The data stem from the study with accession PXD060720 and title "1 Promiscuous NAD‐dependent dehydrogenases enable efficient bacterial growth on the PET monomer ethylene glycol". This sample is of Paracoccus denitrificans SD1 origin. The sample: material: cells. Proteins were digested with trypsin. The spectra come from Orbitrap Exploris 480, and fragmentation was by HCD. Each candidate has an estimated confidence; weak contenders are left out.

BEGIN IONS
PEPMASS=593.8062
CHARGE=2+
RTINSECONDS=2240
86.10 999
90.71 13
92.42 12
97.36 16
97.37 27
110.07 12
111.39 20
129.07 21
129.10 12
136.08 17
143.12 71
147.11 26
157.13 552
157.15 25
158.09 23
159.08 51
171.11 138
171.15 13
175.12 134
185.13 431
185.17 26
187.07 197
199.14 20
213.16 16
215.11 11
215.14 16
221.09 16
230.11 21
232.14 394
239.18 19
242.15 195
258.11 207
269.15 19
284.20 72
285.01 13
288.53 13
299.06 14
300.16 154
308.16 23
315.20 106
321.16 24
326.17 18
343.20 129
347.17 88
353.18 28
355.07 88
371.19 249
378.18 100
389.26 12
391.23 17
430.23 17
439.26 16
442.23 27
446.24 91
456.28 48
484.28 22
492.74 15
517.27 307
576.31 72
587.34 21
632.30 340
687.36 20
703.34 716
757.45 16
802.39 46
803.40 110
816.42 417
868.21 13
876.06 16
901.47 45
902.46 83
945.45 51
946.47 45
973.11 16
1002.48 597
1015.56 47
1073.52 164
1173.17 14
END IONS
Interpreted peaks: Imm-L/I = 86.10 | internal AG = 129.07 | internal AV-CO = 143.12 | a2 = 157.13 | y1-NH3 = 158.09 | internal GE-CO = 159.08 | internal AV = 171.11 | y1 = 175.12 | b2 = 185.13 | internal GE = 187.07 | y2-NH3 = 215.11 | y2 = 232.14 | b3 = 242.15 | internal AGE = 258.11 | internal GEL = 300.16 | a4 = 343.20 | y3 = 347.17 | b4-H2O = 353.18 | b4 = 371.19 | y4 = 446.24 | a5 = 456.28 | b5 = 484.28 | y5 = 517.27 | y6 = 632.30 | y7 = 703.34 | y8 = 816.42 | y10 = 1002.48 | y11 = 1073.52
Best match: LAGELADAVN[Deamidated]GR
How sure: confident
Runners-up: n/a
Formula: C49H83N15O19; Calculated monoisotopic mass: 1185.5990 Da; Error: -0.9 ppm; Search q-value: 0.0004; Protein: Small ribosomal subunit protein uS7 (rpsG, A1B022); Protein positions: 120-131; Organism: Paracoccus denitrificans; Precursor neutral mass: 1185.598 Da